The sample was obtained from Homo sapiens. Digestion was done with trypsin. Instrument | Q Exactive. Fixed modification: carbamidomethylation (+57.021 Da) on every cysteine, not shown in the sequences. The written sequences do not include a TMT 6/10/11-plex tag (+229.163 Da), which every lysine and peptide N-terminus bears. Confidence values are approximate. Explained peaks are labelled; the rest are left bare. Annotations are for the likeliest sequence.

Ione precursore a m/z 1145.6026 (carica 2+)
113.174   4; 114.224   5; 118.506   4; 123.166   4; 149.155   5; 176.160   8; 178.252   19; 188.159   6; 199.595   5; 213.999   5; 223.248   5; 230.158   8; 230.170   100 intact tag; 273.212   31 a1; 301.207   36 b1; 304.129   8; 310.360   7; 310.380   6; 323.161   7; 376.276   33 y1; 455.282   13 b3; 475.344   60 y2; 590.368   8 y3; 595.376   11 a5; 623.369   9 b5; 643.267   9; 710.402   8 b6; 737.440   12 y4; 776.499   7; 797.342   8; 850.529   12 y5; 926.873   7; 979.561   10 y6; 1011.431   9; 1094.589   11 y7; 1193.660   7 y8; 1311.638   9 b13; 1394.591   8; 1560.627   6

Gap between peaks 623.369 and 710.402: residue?
That is a gap of 87.033, so it matches serine (S) (residue mass 87.032).

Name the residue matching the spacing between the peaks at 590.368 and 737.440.
Subtraction gives 147.072, which matches the residue mass of phenylalanine (F) (147.068).

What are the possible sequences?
{"APGPASGGSGEVDELFDVK": 0.99}

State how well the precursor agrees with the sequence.
+0.5 ppm, based on a calculated m/z of 1145.6020.

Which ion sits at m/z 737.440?
m/z: 737.440 | Ion: y4 | Description: the last 4 residues (FDVK), charge 1+

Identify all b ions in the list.
b1, b3, b5, b6 and b13.

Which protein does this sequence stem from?
Coatomer subunit epsilon (COPE, O14579), residues 5 to 23.